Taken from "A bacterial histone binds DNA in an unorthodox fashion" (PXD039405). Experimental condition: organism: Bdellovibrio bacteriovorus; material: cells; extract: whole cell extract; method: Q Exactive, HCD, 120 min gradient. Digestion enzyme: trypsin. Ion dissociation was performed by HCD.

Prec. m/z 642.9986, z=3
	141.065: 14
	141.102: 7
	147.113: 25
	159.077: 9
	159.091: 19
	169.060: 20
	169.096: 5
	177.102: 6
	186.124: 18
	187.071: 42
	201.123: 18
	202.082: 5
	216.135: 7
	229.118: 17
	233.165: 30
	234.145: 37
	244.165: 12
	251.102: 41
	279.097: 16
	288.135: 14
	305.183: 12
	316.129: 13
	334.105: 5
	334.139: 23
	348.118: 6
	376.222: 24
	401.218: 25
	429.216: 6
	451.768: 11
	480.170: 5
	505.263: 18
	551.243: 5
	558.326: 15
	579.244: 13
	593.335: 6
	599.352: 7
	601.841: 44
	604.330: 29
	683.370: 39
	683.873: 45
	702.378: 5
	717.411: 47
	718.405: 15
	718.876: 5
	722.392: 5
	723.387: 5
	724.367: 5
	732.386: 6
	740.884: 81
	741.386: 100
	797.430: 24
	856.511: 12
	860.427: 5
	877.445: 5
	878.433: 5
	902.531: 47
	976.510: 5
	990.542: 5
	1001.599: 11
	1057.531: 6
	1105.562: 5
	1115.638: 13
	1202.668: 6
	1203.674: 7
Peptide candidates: {"EGFIDYSNVK(cam)LVEAASK": "highly likely, 90%"}
Modified residues: carbamidomethylation on K10; Calculated mass: 1925.9735 Da; Mass error: +0.3 ppm; Intensity explained: 75%; Cleavages seen: 15 of 16; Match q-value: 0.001; From protein: Large ribosomal subunit protein uL24 (rplX, Q6MPB7); Organism: Bdellovibrio bacteriovorus; Measured neutral mass: 1925.974 Da
Assignments: {"147.113": "y1", "234.145": "y2", "305.183": "y3", "376.222": "y4", "505.263": "y5", "604.330": "y6", "717.411": "y7", "902.531": "y8", "451.768": "y8^2+", "1001.599": "y9", "1115.638": "y10", "558.326": "y10^2+", "1202.668": "y11", "601.841": "y11^2+", "683.370": "y12^2+", "740.884": "y13^2+", "797.430": "y14^2+", "187.071": "b2", "334.139": "b3", "216.135": "y2-18", "593.335": "y11-17^2+", "169.060": "b2-18", "316.129": "b3-18", "429.216": "b4-18", "159.077": "a2", "201.123": "ID-28 internal", "202.082": "SN internal", "229.118": "ID internal", "251.102": "YS internal", "279.097": "DY internal", "480.170": "DYSN internal", "683.873": "y12^2+ isotope", "741.386": "y13^2+ isotope", "1203.674": "y11 isotope"}